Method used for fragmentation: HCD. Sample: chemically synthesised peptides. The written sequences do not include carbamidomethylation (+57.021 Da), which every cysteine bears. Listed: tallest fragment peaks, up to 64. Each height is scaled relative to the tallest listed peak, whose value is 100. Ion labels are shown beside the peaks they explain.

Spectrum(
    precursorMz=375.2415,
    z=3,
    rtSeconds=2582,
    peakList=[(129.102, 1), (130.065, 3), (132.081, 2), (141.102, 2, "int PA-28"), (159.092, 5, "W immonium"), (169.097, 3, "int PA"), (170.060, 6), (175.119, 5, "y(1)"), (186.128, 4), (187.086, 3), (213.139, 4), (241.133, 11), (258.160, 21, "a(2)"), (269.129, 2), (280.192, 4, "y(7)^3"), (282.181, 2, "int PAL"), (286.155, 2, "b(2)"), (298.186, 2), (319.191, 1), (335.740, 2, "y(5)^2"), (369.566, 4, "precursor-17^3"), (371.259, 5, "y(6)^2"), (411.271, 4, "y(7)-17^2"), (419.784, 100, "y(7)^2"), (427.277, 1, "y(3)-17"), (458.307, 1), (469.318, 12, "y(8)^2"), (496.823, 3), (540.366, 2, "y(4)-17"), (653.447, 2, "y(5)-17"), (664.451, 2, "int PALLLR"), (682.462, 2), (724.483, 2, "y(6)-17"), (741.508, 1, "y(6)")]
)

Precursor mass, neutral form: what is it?
1122.703 Da, from (m/z − 1.00728) × 3.

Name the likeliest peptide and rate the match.
WVPALLLRR, 99%